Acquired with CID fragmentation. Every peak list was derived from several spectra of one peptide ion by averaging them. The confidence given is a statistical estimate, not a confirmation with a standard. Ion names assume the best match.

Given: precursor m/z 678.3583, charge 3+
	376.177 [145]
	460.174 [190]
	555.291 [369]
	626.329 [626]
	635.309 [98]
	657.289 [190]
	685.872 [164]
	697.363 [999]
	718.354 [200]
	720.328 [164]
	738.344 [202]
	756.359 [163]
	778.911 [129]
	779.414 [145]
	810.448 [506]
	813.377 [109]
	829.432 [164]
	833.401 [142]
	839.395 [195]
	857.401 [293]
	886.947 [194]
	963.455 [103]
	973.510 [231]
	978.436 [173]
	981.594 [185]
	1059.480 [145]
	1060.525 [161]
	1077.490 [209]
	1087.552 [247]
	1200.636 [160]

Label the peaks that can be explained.
555.291 = y5+ | 626.329 = y6+ +A | 697.363 = y7+ +A | 810.448 = y8+ +L | 973.510 = y9+ +Y | 1087.552 = y10+ +N | 1200.636 = y11+ +I | 685.872 = y13++ +GI | 778.911 = y14++ +W | 829.432 = y15++ +T | 886.947 = y16++ +D | 376.177 = b3+ +FLD | 720.328 = b6+ +TWG | 833.401 = b7+ +I | 1060.525 = b9+ +IN | 460.174 = internal-DTWG | 779.414 = y14++ iso1

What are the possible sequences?
* FLDTWGIINYLAAGSVHR	99%

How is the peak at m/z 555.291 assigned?
Peak at m/z 555.291, assigned y5+: the last 5 residues (GSVHR), charge 1+.

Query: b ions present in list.
b3, b6, b7 and b9.